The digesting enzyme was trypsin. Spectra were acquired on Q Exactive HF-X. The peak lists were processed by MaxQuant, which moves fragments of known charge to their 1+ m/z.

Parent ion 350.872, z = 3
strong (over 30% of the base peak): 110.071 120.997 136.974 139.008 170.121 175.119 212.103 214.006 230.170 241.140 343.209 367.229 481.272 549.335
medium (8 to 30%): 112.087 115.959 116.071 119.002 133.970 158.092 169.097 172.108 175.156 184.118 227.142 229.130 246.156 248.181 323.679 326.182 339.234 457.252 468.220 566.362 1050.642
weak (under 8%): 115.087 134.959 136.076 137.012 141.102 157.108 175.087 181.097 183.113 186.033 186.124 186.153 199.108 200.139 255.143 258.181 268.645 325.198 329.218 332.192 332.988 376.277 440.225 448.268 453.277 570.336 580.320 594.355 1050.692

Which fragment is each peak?
175.119: y1, 246.156: y2, 343.209: y3, 172.108: y3^2+, 457.252: y4, 229.130: y4^2+, 570.336: y5, 367.229: b1, 184.118: b1^2+, 481.272: b2, 241.140: b2^2+, 594.355: b3, 157.108: y1-H2O, 158.092: y1-NH3, 325.198: y3-H2O, 326.182: y3-NH3, 440.225: y4-NH3, 339.234: a1, 453.277: a2, 566.362: a3, 141.102: int(PA-CO), 169.097: int(PA), 212.103: int(NP), 110.071: imm. H, 112.087: imm. R-NH3, 230.170: tag ion

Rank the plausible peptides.
(+229.16)-HNLNPAR 98%

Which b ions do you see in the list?
b1, b2 and b3.

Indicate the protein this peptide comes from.
Pepsin A-4 (PGA4, P0DJD7), residues 45 to 51 (other genes whose proteins hold it: 2).

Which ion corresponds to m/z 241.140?
m/z 241.140 corresponds to b2^2+, i.e. the first 2 residues (HN), charge 2+.